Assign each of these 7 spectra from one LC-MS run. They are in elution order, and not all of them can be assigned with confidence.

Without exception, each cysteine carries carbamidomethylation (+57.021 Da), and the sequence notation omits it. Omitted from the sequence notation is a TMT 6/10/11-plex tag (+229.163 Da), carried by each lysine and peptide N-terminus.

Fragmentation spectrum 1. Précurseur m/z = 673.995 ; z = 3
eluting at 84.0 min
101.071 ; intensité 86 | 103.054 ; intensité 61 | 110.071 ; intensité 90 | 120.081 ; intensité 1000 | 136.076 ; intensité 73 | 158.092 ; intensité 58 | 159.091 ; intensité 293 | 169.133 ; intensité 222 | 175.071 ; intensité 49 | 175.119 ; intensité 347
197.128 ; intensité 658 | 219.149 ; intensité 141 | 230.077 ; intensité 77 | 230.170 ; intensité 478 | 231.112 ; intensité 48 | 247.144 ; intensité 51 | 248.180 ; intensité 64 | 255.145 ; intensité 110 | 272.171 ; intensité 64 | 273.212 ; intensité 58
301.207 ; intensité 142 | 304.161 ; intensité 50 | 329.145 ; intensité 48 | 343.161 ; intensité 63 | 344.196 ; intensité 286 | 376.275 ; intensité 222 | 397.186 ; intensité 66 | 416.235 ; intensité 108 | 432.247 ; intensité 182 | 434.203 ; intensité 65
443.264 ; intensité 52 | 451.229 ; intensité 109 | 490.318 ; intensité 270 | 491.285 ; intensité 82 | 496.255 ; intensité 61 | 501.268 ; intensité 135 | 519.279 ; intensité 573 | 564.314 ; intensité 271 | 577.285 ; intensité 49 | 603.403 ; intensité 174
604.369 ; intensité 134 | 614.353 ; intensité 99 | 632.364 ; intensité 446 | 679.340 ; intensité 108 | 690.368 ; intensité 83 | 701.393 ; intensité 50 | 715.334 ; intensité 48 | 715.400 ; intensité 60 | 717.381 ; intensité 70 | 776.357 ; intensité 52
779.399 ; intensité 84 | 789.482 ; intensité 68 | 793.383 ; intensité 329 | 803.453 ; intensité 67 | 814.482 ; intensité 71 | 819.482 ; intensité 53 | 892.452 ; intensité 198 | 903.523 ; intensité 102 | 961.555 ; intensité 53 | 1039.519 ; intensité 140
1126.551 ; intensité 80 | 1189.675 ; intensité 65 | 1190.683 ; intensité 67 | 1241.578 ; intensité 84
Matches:
- AMSIM[Oxidation]N[Deamidated]SFVNDIFER (0.70)
- AMSIM[Oxidation]N[Deamidated]SFVNDLFER (0.25)
The I/L forms fit the peaks equally well.
Observed mass: 2018.963 Da
Annotated peaks (top candidate): 120.081: Imm-F, 158.092: y1-NH3, 175.119: y1, 219.149: FV-CO internal, 230.077: ND internal, 230.170: intact tag, 247.144: FV internal, 273.212: a1, 301.207: b1, 304.161: y2, 329.145: VND internal, 343.161: NDI internal, 432.247: b2, 434.203: y3-NH3, 451.229: y3, 491.285: a3, 501.268: b3-H2O, 519.279: b3, 564.314: y4, 604.369: a4, 614.353: b4-H2O, 632.364: b4, 679.340: y5, 715.400: b5-CH4SO, 776.357: y6-NH3, 779.399: b5, 793.383: y6, 892.452: y7, 1039.519: y8, 1126.551: y9, 1241.578: y10

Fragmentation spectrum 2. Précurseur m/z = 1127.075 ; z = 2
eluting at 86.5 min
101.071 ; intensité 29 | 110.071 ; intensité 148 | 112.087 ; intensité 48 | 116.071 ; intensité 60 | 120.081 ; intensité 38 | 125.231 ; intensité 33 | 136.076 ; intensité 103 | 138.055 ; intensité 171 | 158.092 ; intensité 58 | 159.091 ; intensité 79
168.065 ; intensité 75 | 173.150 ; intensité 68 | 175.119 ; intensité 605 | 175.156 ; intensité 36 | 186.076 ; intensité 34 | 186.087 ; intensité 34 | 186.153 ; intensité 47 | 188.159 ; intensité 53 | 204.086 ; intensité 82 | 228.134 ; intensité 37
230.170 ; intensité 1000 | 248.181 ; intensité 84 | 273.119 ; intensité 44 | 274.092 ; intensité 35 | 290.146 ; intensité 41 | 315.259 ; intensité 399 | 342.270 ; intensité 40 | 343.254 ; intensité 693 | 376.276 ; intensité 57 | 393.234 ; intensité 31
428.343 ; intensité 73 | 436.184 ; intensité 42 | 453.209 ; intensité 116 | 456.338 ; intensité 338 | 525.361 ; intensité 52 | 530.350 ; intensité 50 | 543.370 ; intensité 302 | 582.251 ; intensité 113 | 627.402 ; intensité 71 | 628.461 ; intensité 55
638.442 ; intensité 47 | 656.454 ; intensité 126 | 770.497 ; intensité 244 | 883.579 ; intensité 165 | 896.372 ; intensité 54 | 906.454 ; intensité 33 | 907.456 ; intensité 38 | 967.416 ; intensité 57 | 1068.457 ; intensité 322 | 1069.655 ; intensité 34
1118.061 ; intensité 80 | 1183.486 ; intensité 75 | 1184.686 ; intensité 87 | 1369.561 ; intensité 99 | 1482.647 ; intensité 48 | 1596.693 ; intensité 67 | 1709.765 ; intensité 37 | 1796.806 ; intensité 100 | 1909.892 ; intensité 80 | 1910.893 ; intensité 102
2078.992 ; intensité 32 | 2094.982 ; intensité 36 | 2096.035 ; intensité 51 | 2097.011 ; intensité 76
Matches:
- IISLNLWDTAGQEEYDR at M+1 (0.99)
Calculated monoisotopic mass: 2251.1324 Da; Observed mass: 2252.135 Da (M+1 peak)
Annotated peaks: 101.071: Imm-Q, 112.087: Imm-R-NH3, 136.076: Imm-Y, 158.092: y1-NH3, 159.091: Imm-W, 175.119: y1, 186.087: GQ internal, 228.134: LN internal, 230.170: intact tag, 273.119: y2-NH3, 290.146: y2, 315.259: a1, 343.254: b1, 428.343: a2, 436.184: y3-NH3, 453.209: y3, 456.338: b2, 525.361: b3-H2O, 543.370: b3, 582.251: y4, 628.461: a4, 638.442: b4-H2O, 656.454: b4, 770.497: b5, 883.579: b6, 896.372: y7, 967.416: y8, 1068.457: y9, 1069.655: b7, 1118.061: parent-NH3²⁺, 1183.486: y10, 1184.686: b8, 1369.561: y11, 1482.647: y12, 1596.693: y13, 1709.765: y14, 1796.806: y15, 1909.892: y16, 1910.893: y16 isotope

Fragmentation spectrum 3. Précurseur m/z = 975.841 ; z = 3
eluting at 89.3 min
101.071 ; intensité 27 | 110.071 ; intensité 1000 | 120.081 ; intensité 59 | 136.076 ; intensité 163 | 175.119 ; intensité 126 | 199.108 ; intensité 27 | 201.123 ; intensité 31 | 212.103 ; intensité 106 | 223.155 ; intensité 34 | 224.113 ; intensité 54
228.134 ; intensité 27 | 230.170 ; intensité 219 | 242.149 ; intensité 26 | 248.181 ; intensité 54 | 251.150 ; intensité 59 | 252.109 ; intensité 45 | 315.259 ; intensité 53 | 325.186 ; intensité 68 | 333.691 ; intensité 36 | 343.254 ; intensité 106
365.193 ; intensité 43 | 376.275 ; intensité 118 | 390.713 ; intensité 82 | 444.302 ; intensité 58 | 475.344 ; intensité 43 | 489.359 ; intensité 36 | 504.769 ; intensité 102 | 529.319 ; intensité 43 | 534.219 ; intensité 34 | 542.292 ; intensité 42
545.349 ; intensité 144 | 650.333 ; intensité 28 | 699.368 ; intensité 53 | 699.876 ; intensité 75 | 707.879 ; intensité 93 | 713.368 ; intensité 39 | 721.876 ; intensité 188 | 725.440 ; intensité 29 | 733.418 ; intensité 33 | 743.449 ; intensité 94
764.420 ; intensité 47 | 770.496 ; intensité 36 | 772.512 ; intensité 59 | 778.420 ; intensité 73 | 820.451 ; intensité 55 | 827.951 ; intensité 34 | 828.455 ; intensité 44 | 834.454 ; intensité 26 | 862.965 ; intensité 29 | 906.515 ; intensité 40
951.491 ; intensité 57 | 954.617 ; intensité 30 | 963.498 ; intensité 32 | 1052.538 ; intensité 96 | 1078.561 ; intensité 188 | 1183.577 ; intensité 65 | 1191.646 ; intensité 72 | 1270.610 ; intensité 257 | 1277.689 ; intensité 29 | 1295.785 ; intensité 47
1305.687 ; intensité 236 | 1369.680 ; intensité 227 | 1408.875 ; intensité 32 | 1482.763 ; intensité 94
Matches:
- LTTPTYGDLNHLVSMTMSGVTTSLR at M+1 (0.99)
Calculated monoisotopic mass: 2923.4986 Da; Observed mass: 2924.501 Da (M+1 peak)
Annotated peaks: 110.071: Imm-H, 136.076: Imm-Y, 175.119: y1, 199.108: TP internal, 201.123: VT internal, 223.155: HL-CO internal, 224.113: NH-CO internal, 228.134: LN internal, 230.170: intact tag, 251.150: HL internal, 252.109: NH internal, 315.259: a1, 343.254: b1, 365.193: LNH internal, 444.302: b2, 534.219: PTYGD internal, 545.349: b3, 713.368: b11-NH3²⁺, 721.876: b11²⁺, 725.440: b5-H2O, 733.418: y7, 743.449: b5, 778.420: b12²⁺, 820.451: y8, 827.951: b13²⁺, 828.455: b13²⁺ isotope, 906.515: b6, 951.491: y9, 1052.538: y10, 1078.561: b8, 1183.577: y11, 1191.646: b9, 1270.610: y12, 1277.689: a10, 1305.687: b10, 1369.680: y13, 1482.763: y14

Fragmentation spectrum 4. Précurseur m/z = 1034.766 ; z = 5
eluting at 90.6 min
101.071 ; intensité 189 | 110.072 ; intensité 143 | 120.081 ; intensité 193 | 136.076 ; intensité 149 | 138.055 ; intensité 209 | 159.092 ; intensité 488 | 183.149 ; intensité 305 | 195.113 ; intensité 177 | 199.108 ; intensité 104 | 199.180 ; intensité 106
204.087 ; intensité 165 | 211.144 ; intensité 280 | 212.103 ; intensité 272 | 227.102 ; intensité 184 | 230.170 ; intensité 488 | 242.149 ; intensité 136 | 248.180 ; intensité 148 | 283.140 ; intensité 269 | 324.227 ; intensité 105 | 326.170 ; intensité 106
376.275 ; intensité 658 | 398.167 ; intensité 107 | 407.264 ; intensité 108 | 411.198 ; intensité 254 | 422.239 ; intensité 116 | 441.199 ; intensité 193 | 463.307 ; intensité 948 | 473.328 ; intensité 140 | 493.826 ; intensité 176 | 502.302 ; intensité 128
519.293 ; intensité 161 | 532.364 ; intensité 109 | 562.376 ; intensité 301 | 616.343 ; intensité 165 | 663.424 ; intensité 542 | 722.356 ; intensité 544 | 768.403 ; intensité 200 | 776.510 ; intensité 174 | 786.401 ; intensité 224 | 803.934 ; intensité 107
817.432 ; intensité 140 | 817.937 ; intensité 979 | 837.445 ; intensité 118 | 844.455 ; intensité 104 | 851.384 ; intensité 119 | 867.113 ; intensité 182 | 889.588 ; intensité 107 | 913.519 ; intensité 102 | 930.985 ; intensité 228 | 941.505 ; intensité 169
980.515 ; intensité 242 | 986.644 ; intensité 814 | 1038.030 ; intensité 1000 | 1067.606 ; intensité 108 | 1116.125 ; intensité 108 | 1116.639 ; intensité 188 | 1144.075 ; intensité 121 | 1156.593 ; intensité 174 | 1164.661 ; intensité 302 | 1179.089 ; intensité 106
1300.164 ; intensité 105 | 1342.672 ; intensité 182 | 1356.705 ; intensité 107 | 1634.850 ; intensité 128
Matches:
- ETFDPEKETVPEVDPN[Deamidated]AQLLQPPPPINPLDTNWPLLTVSK at M+2 (0.65)
- ETFDPEKETVPEVDPNAQLLQPPPPINPLDTNWPLLTVSK at M+3 (0.15)
- ETFDPEKETVPEVDPNAQ[Deamidated]LLQPPPPINPLDTNWPLLTVSK at M+2 (0.10)
A deamidated peptide is hard to tell from a heavier isotope of the unmodified one.
Observed mass: 5168.794 Da (M+2 peak)
Annotated peaks (top candidate): 101.071: Imm-Q, 120.081: Imm-F, 159.092: Imm-W, 183.149: PI-CO internal, 195.113: PP internal, 199.108: PE-CO internal, 211.144: PI internal, 212.103: NP internal, 227.102: PE internal, 230.170: intact tag, 242.149: QL internal, 324.227: PLL internal, 326.170: VPE internal, 376.275: y1, 422.239: PPIN internal, 441.199: PEVD internal, 463.307: y2, 493.826: y7²⁺, 502.302: PPPPI internal, 519.293: PPPIN internal, 562.376: y3, 616.343: PPPPIN internal, 663.424: y4, 722.356: b4, 768.403: b9²⁺, 776.510: y5, 817.937: b10²⁺, 889.588: y6, 913.519: PEKETV internal, 930.985: b12²⁺, 980.515: b13²⁺, 986.644: y7, 1038.030: b14²⁺, 1067.606: y17²⁺, 1116.125: y18²⁺, 1144.075: b16²⁺, 1164.661: y19²⁺, 1300.164: b19²⁺, 1356.705: b20²⁺

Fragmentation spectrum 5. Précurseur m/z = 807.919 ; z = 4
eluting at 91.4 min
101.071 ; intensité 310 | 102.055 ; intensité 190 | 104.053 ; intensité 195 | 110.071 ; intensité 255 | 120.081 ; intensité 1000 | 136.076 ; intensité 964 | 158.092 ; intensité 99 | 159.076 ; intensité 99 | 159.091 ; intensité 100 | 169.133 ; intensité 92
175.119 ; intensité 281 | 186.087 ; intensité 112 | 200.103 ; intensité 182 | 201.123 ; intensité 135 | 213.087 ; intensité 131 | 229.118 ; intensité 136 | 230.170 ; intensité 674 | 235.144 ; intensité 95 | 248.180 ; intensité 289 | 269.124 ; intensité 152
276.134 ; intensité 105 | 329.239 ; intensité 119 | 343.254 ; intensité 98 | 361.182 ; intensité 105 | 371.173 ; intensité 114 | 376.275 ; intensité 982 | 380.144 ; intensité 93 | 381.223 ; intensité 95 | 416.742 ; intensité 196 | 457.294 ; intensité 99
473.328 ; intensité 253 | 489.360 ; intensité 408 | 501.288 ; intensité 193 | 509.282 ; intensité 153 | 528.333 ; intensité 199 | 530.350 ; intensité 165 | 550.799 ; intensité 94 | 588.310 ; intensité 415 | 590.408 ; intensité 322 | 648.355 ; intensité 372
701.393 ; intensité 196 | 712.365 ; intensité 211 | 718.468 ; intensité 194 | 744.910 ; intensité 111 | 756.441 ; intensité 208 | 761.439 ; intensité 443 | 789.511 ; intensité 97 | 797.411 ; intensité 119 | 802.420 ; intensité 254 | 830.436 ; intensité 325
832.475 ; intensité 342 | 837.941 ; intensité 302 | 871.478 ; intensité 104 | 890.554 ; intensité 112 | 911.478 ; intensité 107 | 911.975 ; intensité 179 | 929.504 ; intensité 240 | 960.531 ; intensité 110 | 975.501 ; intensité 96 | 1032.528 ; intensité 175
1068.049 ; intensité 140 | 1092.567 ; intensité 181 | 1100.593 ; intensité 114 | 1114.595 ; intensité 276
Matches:
- VQALDDEMKDAFQNAYVELGGLGER at M+2 (0.99)
Calculated monoisotopic mass: 3225.6382 Da; Observed mass: 3227.647 Da (M+2 peak)
Annotated peaks: 101.071: Imm-Q, 102.055: Imm-E, 104.053: Imm-M, 120.081: Imm-F, 136.076: Imm-Y, 158.092: y1-NH3, 175.119: y1, 186.087: NA internal, 200.103: QA internal, 201.123: LD-CO internal, 229.118: LD internal, 230.170: intact tag, 276.134: FQ internal, 329.239: b1, 361.182: y3, 457.294: b2, 528.333: b3, 588.310: y6, 701.393: y7, 744.910: b9²⁺, 756.441: b5, 802.420: b10²⁺, 830.436: y8, 837.941: b11²⁺, 871.478: b6, 911.478: b12²⁺, 911.975: b12²⁺ isotope, 929.504: y9, 975.501: b13²⁺, 1032.528: b14²⁺, 1068.049: b15²⁺, 1092.567: y10

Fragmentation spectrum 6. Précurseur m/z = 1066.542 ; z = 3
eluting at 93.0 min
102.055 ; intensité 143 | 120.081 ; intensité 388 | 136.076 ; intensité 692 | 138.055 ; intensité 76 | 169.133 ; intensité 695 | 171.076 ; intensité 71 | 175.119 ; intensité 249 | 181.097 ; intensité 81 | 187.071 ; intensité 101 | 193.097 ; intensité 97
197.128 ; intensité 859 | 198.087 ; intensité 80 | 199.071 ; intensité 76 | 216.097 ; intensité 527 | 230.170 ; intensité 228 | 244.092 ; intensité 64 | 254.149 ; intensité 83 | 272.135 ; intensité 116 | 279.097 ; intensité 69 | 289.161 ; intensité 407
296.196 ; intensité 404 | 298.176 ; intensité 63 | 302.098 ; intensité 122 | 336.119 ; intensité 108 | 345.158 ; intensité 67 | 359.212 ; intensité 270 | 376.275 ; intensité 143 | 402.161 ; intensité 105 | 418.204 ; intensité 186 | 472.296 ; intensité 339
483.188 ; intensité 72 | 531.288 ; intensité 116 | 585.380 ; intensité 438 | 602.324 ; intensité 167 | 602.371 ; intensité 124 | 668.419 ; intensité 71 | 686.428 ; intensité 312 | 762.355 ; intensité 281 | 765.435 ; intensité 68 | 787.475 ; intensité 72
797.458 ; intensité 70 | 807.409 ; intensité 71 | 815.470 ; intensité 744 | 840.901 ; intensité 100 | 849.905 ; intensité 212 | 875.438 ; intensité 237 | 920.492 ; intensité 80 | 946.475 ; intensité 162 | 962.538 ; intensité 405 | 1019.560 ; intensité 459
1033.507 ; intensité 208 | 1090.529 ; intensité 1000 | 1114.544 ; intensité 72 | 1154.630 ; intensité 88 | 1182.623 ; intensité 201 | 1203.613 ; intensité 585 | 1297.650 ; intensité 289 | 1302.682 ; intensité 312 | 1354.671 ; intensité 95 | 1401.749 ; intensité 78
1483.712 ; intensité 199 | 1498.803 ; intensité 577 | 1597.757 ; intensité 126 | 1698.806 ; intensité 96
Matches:
- ELLTEFGYDGENTPVVIGSALCALENR at M+1 (0.99)
Calculated monoisotopic mass: 3195.5961 Da; Observed mass: 3196.604 Da (M+1 peak)
Annotated peaks: 102.055: Imm-E, 120.081: Imm-F, 136.076: Imm-Y, 169.133: PV-CO internal, 175.119: y1, 187.071: GE internal, 197.128: PV internal, 198.087: NT-H2O internal, 216.097: NT internal, 230.170: intact tag, 244.092: EN internal, 272.135: y2-NH3, 279.097: YD internal, 289.161: y2, 296.196: PVV internal, 298.176: TPV internal, 302.098: DGE internal, 336.119: GYD internal, 345.158: ALC internal, 359.212: b1, 402.161: GENT internal, 418.204: y3, 472.296: b2, 483.188: FGYD internal, 531.288: y4, 585.380: b3, 602.324: y5, 668.419: b4-H2O, 686.428: b4, 762.355: y6, 787.475: a5, 797.458: b5-H2O, 815.470: b5, 875.438: y7, 946.475: y8, 962.538: b6, 1019.560: b7, 1033.507: y9, 1090.529: y10, 1154.630: a8, 1182.623: b8, 1203.613: y11, 1297.650: b9, 1302.682: y12, 1354.671: b10, 1401.749: y13, 1483.712: b11, 1498.803: y14, 1597.757: b12, 1698.806: b13

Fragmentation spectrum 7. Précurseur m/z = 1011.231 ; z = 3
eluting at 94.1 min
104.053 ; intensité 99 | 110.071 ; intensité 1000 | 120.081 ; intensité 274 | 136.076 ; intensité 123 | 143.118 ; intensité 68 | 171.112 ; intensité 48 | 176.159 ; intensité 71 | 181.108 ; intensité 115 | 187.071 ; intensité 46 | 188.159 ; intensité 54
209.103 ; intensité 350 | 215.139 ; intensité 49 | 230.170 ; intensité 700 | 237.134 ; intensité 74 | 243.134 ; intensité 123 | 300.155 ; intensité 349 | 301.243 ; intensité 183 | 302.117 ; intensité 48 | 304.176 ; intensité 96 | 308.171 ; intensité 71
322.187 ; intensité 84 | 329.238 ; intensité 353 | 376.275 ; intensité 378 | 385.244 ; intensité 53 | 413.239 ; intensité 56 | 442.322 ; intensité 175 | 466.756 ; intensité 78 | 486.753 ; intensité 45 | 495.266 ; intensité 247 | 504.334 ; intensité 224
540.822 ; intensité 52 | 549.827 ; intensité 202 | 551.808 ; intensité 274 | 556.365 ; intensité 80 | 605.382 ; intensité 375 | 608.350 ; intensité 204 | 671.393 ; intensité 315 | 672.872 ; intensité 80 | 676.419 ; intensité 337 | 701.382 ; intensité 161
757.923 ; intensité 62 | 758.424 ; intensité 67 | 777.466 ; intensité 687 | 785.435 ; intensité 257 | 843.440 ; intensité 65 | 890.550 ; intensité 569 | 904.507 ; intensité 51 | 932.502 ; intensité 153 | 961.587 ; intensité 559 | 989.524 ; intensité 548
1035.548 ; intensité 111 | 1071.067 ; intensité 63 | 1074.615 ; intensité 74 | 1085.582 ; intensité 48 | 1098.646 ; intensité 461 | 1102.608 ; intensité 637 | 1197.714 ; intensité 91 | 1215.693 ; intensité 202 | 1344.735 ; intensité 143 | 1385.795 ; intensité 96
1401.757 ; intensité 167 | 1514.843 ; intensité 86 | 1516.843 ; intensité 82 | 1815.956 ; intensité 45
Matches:
- VINDNFGIIEGLMSTVHAITATQK at M+1 (0.99)
Calculated monoisotopic mass: 3029.6625 Da; Observed mass: 3030.671 Da (M+1 peak)
Annotated peaks: 104.053: Imm-M, 110.071: Imm-H, 120.081: Imm-F, 143.118: GI-CO internal, 171.112: GI internal, 181.108: HA-CO internal, 187.071: EG internal, 209.103: HA internal, 215.139: IT internal, 230.170: intact tag, 237.134: VH internal, 243.134: IE internal, 300.155: IEG internal, 301.243: a1, 308.171: VHA internal, 322.187: HAI internal, 329.238: b1, 376.275: y1, 413.239: GIIE internal, 442.322: b2, 504.334: y2, 540.822: y8-H2O²⁺, 549.827: y8²⁺, 556.365: b3, 605.382: y3, 671.393: b4, 676.419: y4, 777.466: y5, 785.435: b5, 890.550: y6, 904.507: a6, 932.502: b6, 961.587: y7, 989.524: b7, 1035.548: b17²⁺, 1071.067: b18²⁺, 1074.615: a8, 1085.582: b8-NH3, 1098.646: y8, 1102.608: b8, 1197.714: y9, 1215.693: b9, 1344.735: b10, 1385.795: y11, 1401.757: b11, 1514.843: b12, 1516.843: y12

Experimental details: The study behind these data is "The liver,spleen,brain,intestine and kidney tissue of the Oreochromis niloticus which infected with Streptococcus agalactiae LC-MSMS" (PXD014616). Source organism: Oreochromis niloticus niloticus. Tissue lysis in urea/SDS, reduction, alkylation, trypsin digestion, TMT labelling, pooling, high-pH reversed-phase fractionation, then nanoLC C18 with Q Exactive MS/MS (m/z 350-1300). Sample details: fraction: 10. The protease here was trypsin. These are HCD spectra acquired on Q Exactive.